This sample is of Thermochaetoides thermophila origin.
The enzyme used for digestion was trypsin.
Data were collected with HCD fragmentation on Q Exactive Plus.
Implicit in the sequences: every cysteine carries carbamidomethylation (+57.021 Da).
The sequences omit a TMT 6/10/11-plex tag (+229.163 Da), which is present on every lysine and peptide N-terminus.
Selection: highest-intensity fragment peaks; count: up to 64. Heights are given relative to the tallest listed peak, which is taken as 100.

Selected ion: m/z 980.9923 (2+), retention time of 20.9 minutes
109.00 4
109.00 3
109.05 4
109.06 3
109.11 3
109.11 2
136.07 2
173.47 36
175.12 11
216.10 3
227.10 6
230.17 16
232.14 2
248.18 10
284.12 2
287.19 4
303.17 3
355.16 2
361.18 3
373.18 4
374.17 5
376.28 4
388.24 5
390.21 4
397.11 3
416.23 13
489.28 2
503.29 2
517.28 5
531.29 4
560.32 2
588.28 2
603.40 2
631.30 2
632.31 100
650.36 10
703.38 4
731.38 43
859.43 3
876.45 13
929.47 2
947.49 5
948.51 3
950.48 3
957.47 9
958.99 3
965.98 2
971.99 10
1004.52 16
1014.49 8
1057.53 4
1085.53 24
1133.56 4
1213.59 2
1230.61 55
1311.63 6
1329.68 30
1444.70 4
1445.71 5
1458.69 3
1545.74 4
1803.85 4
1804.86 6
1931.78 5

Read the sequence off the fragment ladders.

Charge 2+ and m/z 980.9923 put the neutral mass of the precursor at 1959.970 Da.

Beginning at water plus a proton (19.018), read the y ions from the C-terminus:
y1 175.12: +156.10 = R
y2 303.17: +128.05 = Q
y3 390.21: +87.04 = S
y4 503.29: +113.08 = L/I
y5 650.36: +147.07 = F
y7 876.45: +226.09 = a gap, perhaps E + P
y8 947.49: +71.04 = A
y9 1004.52: +57.03 = G
y10 1133.56: +129.04 = E
y11 1230.61: +97.05 = P
y12 1329.68: +99.07 = V
y13 1444.70: +115.02 = D
y14 1545.74: +101.04 = T
Gap from the last y ion to MH+: 415.24 = a gap, perhaps W, or A + D, or E + G, after taking off the terminal +229.16

b ions in order from the N-terminus, measured from a proton (1.007):
b1 287.19: +286.18 = G with the terminal +229.16
b2 416.23: +129.04 = E
b3 517.28: +101.05 = T
b4 632.31: +115.03 = D
b5 731.38: +99.07 = V
b7 957.47: +226.09 = a gap, perhaps E + P
b8 1014.49: +57.02 = G
b9 1085.53: +71.04 = A
b11 1311.63: +226.10 = a gap, perhaps E + P
b12 1458.69: +147.06 = F

These steps get as far as GETDVPEGA[226.10]FLSQR, leaving the gaps open. Each L may be isoleucine.

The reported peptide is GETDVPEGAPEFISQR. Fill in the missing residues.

PE accounts for the 226.10 gap (calc. 226.095).
Total: 1959.974 Da calculated, 1959.970 Da from the precursor.

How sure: very strong, 99%
Identified fragments: 175.12 is y(1) | 303.17 is y(2) | 390.21 is y(3) | 503.29 is y(4) | 650.36 is y(5) | 876.45 is y(7) | 947.49 is y(8) | 1004.52 is y(9) | 1133.56 is y(10) | 1230.61 is y(11) | 1329.68 is y(12) | 1444.70 is y(13) | 1545.74 is y(14) | 287.19 is b(1) | 416.23 is b(2) | 517.28 is b(3) | 632.31 is b(4) | 731.38 is b(5) | 957.47 is b(7) | 1014.49 is b(8) | 1085.53 is b(9) | 1311.63 is b(11) | 1458.69 is b(12) | 373.18 is y(3)-NH3 | 859.43 is y(7)-NH3 | 1213.59 is y(11)-NH3 | 388.24 is a(2) | 489.28 is a(3) | 703.38 is a(5) | 929.47 is a(7) | 1057.53 is a(9) | 971.99 is p-H2O 2+ | 216.10 is internal SQ | 227.10 is internal PE | 284.12 is internal PEG | 355.16 is internal PEGA | 374.17 is internal PEF | 230.17 is intact tag | 1445.71 is y(13) 13C